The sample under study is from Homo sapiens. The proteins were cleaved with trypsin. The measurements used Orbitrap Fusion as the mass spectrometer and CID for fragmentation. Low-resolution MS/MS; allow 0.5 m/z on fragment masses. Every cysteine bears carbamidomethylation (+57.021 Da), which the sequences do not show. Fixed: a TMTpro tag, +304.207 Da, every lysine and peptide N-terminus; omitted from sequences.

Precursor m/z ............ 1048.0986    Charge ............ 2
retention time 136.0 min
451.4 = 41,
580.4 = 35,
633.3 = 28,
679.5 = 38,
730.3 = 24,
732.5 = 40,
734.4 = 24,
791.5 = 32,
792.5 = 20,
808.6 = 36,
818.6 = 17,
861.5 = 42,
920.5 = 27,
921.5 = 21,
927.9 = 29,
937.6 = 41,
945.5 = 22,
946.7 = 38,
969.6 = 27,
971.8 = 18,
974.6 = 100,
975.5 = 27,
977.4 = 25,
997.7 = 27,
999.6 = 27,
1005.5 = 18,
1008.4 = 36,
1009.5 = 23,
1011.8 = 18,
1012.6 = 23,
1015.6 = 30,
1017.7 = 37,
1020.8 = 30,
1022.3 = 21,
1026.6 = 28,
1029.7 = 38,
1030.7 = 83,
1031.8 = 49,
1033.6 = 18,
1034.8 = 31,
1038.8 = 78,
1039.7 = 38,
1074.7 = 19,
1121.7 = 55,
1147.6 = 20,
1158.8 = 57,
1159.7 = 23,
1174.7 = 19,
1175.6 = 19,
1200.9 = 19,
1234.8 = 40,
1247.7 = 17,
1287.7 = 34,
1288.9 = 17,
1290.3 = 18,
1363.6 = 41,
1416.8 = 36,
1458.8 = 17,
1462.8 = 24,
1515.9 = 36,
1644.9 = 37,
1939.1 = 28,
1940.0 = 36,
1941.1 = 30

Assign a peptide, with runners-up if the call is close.
* AQEVELALEEVEK | high, 99%

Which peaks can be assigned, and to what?
451.4 → y1
580.4 → y2
633.3 → b3
679.5 → y3
732.5 → b4
791.5 → y4-NH3
792.5 → y4-NH3 isotope
808.6 → y4
861.5 → b5
920.5 → y5-NH3
937.6 → y5
974.6 → b6
975.5 → b6 isotope
1033.6 → y6-NH3
1038.8 → precursor-H2O++
1121.7 → y7
1158.8 → b8
1159.7 → b8 isotope
1234.8 → y8
1287.7 → b9
1288.9 → b9 isotope
1363.6 → y9
1416.8 → b10
1462.8 → y10
1515.9 → b11
1644.9 → b12

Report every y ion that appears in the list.
y1, y2, y3, y4, y5, y7, y8, y9 and y10.